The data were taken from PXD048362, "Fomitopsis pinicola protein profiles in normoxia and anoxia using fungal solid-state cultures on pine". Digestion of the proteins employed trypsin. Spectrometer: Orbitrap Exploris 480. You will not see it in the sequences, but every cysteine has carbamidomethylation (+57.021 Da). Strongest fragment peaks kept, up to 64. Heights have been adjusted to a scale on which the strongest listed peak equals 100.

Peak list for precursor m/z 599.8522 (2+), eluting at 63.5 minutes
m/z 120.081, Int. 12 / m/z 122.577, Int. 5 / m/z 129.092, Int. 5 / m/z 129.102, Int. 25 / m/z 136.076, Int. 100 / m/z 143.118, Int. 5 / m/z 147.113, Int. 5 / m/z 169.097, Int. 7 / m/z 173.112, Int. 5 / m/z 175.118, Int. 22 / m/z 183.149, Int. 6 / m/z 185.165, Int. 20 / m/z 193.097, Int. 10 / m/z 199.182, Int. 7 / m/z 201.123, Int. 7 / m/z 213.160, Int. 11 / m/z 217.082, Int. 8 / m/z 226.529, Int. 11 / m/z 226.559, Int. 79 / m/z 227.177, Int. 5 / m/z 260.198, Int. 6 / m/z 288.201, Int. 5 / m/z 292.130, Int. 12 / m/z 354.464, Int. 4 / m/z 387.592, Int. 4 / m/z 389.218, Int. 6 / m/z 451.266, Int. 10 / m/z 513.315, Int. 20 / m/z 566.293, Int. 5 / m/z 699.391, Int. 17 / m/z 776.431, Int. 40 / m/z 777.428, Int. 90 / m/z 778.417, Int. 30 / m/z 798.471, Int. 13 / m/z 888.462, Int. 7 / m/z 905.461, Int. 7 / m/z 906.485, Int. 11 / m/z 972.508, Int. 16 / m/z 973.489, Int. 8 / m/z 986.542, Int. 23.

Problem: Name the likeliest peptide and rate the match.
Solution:
* VLSTVWPAVAR (99%)

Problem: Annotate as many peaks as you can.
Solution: y9 986.542, y1 175.118, a2 185.165, y5 513.315, y6 699.391, y7 798.471, b2 213.160
Probable co-eluting peptide: AGYEPLDYIR/2 at m/z 598.80, with y2 288.201, b3 292.130, y3 451.266, y4 566.293, y6 776.431